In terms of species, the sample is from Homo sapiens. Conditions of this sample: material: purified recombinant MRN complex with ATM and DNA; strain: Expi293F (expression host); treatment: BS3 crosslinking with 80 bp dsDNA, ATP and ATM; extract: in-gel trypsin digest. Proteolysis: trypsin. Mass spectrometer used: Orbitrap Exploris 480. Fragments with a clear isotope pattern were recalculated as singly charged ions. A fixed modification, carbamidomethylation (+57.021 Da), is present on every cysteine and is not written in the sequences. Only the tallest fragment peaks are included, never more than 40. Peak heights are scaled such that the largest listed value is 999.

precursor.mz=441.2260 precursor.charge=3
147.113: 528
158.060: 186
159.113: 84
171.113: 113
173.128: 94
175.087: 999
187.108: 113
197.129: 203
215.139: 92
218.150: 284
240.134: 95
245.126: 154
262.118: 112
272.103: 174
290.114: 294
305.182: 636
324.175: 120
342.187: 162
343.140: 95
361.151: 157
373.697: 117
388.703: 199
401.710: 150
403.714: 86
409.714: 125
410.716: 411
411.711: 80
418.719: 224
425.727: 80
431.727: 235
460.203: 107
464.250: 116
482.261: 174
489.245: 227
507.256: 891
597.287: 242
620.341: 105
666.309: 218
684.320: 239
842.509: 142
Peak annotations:
mz,ion
147.113,y_1
218.150,y_2
305.182,y_3
507.256,y_4
620.341,y_5
489.245,y_4-H2O
245.126,y_4-H2O²⁺
482.261,b_4-H2O
597.287,b_5-H2O
684.320,b_6-H2O
215.139,a_2
262.118,int W[Oxidation]S-CO
272.103,int W[Oxidation]S-H2O
290.114,int W[Oxidation]S
343.140,int W[Oxidation]SA-H2O
361.151,int W[Oxidation]SA
460.203,int KEDS
ID: ELKEDSLW[Oxidation]SAK
Certainty: probable
Intensity explained: 51%; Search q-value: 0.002; Observed mass: 1320.656 Da